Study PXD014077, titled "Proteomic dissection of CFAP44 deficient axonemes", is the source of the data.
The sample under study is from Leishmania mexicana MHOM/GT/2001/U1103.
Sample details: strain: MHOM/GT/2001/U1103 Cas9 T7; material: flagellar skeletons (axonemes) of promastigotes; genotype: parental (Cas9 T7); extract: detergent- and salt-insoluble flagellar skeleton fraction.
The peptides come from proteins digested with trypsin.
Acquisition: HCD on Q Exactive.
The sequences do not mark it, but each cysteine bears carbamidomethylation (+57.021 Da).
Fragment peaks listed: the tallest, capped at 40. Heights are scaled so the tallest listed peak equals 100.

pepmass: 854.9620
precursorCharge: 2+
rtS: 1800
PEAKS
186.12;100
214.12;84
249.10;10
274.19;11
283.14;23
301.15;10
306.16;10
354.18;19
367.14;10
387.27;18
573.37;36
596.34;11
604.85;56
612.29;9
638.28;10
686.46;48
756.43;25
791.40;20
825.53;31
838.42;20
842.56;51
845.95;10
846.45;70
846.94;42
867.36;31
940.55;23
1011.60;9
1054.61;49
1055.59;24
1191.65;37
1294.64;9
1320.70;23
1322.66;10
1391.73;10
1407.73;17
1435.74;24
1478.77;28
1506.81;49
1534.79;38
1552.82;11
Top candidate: NVSAEHNDRISVIVR
Assignment confidence: confident
Precursor mass error: +4.6 ppm | Cleavages seen: 11 of 14 | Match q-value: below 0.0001 | Measured neutral mass: 1707.909 Da | Residues whose order the peaks leave open: N1-V2, A4-E5, N7-D8
Fragment matches:
186.12	a2
214.12	b2
274.19	y2
283.14	b3-H2O
301.15	b3
354.18	b4-H2O
367.14	int HND
387.27	y3
573.37	y5
596.34	y10-NH3^2
604.85	y10^2
612.29	b11^2
638.28	b6
686.46	y6
825.53	y7-NH3
842.56	y7
845.95	precursor-H2O^2
846.45	precursor-NH3^2
867.36	b8
940.55	y8-NH3
1054.61	y9-NH3
1191.65	y10-NH3
1320.70	y11-NH3
1322.66	b12
1391.73	y12-NH3
1407.73	a13
1435.74	b13
1478.77	y13-NH3
1506.81	a14
1534.79	b14